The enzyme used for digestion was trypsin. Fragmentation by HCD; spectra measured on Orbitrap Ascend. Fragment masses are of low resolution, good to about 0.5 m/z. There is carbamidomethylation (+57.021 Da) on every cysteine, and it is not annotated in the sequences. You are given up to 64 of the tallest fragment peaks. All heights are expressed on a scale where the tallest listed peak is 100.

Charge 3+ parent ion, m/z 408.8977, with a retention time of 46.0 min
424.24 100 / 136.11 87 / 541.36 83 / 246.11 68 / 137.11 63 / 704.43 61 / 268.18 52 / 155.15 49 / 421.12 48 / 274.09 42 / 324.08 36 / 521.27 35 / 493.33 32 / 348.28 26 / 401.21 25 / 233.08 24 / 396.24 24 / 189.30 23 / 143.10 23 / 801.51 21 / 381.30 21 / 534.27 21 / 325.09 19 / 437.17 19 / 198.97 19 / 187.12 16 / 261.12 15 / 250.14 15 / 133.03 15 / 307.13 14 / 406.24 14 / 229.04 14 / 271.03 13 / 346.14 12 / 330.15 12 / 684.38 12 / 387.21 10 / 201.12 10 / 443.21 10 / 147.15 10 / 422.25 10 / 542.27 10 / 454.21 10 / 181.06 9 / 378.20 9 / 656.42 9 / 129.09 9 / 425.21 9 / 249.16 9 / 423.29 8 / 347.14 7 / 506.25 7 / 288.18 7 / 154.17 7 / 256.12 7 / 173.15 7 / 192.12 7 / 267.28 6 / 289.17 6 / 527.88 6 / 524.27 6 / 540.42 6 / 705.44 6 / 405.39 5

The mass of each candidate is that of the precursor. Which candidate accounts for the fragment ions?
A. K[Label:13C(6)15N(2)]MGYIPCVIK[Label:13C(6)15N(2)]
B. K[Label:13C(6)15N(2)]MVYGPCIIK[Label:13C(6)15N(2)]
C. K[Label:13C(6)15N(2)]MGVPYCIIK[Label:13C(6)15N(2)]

Option C.

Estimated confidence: 99%
Fragment matches:
m/z 424.24: b4+
m/z 136.11: imm. Y
m/z 541.36: y4+
m/z 704.43: y5+
m/z 268.18: y2+ or b2+
m/z 155.15: y1+
m/z 521.27: b5+
m/z 401.21: y6++
m/z 396.24: a4+
m/z 801.51: y6+
m/z 381.30: y3+
m/z 261.12: b5++
m/z 250.14: b2-H2O+ or y2-H2O+
m/z 307.13: b3-H2O+
m/z 406.24: b4-H2O+
m/z 684.38: b6+
m/z 542.27: y4+ isotope
m/z 425.21: b4+ isotope
m/z 524.27: y4-NH3+
m/z 705.44: y5+ isotope